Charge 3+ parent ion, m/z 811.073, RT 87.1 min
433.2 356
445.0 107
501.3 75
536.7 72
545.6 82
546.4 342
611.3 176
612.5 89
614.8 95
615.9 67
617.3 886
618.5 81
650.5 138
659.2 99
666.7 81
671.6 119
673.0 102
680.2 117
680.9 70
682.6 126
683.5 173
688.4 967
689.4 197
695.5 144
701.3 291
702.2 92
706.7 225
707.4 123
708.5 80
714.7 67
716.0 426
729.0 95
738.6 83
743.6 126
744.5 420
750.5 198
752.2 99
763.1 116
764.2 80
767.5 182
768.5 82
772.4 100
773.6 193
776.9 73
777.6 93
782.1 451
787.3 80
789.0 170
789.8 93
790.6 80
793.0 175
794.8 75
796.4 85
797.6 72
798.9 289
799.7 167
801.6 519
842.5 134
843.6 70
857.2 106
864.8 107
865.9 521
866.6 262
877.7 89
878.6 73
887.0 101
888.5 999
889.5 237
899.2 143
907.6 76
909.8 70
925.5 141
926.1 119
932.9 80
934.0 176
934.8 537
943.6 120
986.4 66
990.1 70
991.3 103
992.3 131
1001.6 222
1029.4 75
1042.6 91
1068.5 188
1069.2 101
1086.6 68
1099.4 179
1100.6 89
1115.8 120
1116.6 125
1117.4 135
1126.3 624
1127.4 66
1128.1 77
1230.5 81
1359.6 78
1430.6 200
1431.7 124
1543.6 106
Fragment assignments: {"888.5": "y8", "688.4": "y6", "617.3": "y5", "1126.3": "b21^2", "934.8": "y17^2", "865.9": "y16^2", "801.6": "y7", "716.0": "b13^2", "744.5": "y20^3", "433.2": "y3", "546.4": "y4", "701.3": "b6", "889.5": "y8 iso1", "1001.6": "y9", "1430.6": "b13", "689.4": "y6 iso1", "1068.5": "b20^2", "1099.4": "b10", "992.3": "y18^2", "1431.7": "b13 iso1", "943.6": "b18^2", "680.2": "b12^2", "445.0": "y12^3 or y8^2", "1543.6": "b14", "772.4": "b14^2", "702.2": "b6 iso1", "1042.6": "y19^2", "1100.6": "b10 iso1", "618.5": "y5 iso1", "1230.5": "b11", "1359.6": "b12", "501.3": "y9^2"}
Top candidate: LSFTDHPTAEMEAISLAALHDR[+6.0201]
Estimated probability: 0.99
PTMs: a heavy SILAC label on R22
Chemical formula: C99[13C]6H165N29O35S
Calculated monoisotopic mass: 2430.1945 Da
Share of listed intensity explained: 54%
Species: Mus musculus
Order taken from the database: L1-S2, P7-E10

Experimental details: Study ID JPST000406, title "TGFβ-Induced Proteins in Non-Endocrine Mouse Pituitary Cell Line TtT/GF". Species sampled: Mus musculus. Conditions of this sample: strain: TtT/GF; material: cultured cells; silac mix: vehicle (light) and TGFβ (heavy); fraction: fraction 5. Proteins were digested with trypsin. The spectra were recorded on LTQ Orbitrap. Fragment tolerance: 0.5 m/z.